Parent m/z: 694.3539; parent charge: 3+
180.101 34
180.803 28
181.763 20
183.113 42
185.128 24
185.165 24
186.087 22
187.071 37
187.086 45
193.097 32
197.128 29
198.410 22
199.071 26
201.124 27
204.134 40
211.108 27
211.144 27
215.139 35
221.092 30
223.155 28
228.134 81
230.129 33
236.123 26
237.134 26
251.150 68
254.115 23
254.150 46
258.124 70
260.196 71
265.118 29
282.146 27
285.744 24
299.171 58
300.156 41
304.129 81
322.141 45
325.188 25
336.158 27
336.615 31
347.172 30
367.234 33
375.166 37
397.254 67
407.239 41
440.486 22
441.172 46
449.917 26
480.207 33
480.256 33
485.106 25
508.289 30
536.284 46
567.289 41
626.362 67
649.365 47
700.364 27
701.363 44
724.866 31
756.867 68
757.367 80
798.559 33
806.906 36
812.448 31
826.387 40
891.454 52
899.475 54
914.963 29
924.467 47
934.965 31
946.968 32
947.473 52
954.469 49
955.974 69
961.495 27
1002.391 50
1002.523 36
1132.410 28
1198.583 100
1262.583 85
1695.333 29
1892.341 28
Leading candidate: GIEGLVHISEM[Oxidation]SWTQHIK
Confidence in the match: 0.99
Modifications: oxidation on M11
Formula: C92H145N25O28S
Calculated monoisotopic mass: 2080.0412 Da
Explained intensity: 33%
Backbone bonds with an ion: 9 of 17
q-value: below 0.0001
Taxon: Chlorobaculum tepidum
Precursor neutral mass: 2080.040 Da
Interpreted peaks:
260.196 → y2
397.254 → y3
626.362 → y5
812.448 → y6
899.475 → y7
1262.583 → y10
756.867 → y12(2+)
891.454 → y15(2+)
955.974 → y16(2+)
300.156 → b3
508.289 → y4-17
1198.583 → y10-64
724.866 → y12-64(2+)
946.968 → y16-18(2+)
282.146 → b3-18
375.166 → internal-SWT
407.239 → internal-GLVH
480.256 → internal-TQHI
757.367 → y12(2+) isotope
947.473 → y16-18(2+) isotope

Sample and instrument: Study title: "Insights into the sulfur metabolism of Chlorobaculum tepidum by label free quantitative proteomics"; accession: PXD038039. Organism: Chlorobaculum tepidum TLS. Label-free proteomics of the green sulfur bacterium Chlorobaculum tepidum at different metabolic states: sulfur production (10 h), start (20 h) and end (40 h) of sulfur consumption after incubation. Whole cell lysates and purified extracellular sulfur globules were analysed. Sample conditions: material: whole cell lysate; time: 40 hours post incubation. Proteins were cut into peptides with trypsin. Dissociation method: HCD.